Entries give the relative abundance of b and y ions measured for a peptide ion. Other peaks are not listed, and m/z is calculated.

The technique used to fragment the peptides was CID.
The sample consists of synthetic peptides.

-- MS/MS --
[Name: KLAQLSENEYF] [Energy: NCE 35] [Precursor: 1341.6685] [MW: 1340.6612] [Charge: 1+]
m/z,rel. int.,assignment
441.282,20,b4+
554.366,120,b5+
572.235,20,y4+
641.398,60,b6+
701.278,40,y5+
770.441,190,b7+
788.310,20,y6+
884.484,170,b8+
901.394,40,y7+
1013.526,560,b9+
1029.452,50,y8+
1100.490,40,y9+
1176.589,1000,b10+
1213.573,30,y10+

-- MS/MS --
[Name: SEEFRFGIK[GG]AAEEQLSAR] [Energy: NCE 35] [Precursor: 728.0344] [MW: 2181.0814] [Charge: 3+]
m/z,rel. int.,assignment
217.082,60,b2+
246.156,120,y2+
325.151,40,b5++
333.188,280,y3+
346.124,110,b3+
352.190,30,y6++
398.685,60,b6++
416.712,80,y7++
427.196,100,b7++
446.272,370,y4+
452.230,110,y8++
483.738,100,b8++
493.193,40,b4+
574.331,380,y5+
604.807,520,b9++
608.818,510,y10++
640.325,630,b10++
649.294,590,b5+
665.360,160,y11++
675.844,450,b11++
693.870,190,y12++
703.373,800,y6+
740.365,150,b12++
767.405,200,y13++
796.362,400,b6+
804.886,240,b13++
832.416,990,y7+
845.455,100,y14++
853.384,360,b7+
868.916,250,b14++
903.453,1000,y8+
918.989,180,y15++
925.458,600,b15++
966.468,820,b8+
968.974,660,b16++
974.490,620,y9+
983.511,740,y16++
1004.492,160,b17++
1048.032,120,y17++
1208.606,70,b9+
1216.628,30,y10+
1279.643,30,b10+
1479.723,10,b12+

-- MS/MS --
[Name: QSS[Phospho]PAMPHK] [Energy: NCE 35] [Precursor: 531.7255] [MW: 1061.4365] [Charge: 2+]
m/z,rel. int.,assignment
216.098,20,b2+
284.172,30,y2+
340.681,20,y6++
381.224,1000,y3+
383.096,100,b3+
424.180,90,y7++
458.673,60,b8++
467.696,120,y8++
480.149,20,b4+
512.265,280,y4+
551.186,20,b5+
583.302,20,y5+
680.355,270,y6+
682.227,210,b6+
847.353,30,y7+
916.338,40,b8+

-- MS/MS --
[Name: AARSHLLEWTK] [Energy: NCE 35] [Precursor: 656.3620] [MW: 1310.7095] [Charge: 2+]
m/z,rel. int.,assignment
248.160,140,y2+
262.140,20,b5++
299.183,70,b3+
318.682,70,b6++
338.687,10,y5++
375.224,110,b7++
386.215,20,b4+
395.229,30,y6++
434.240,450,y3+
439.746,430,b8++
463.758,20,y7++
507.274,30,y8++
523.274,210,b5+
532.785,400,b9++
563.282,300,y4+
583.309,410,b10++
585.325,100,y9++
620.844,120,y10++
636.358,310,b6+
676.366,160,y5+
749.442,570,b7+
789.451,90,y6+
878.484,1000,b8+
926.509,50,y7+
1013.541,100,y8+
1064.564,450,b9+
1165.611,230,b10+

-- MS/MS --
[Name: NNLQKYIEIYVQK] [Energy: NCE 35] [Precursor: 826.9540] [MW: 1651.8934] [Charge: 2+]
m/z,rel. int.,assignment
275.171,80,y2+
374.240,190,y3+
470.236,20,b4+
502.264,10,b8++
537.303,780,y4+
558.806,10,b9++
598.331,170,b5+
640.338,30,b10++
650.387,390,y5+
656.369,10,y10++
689.872,20,b11++
712.911,10,y11++
753.901,20,b12++
761.394,360,b6+
769.932,890,y12++
779.430,760,y6+
874.478,250,b7+
892.514,520,y7+
1003.521,160,b8+
1055.577,1000,y8+
1116.605,410,b9+
1279.668,200,b10+
1378.737,260,b11+
1506.795,80,b12+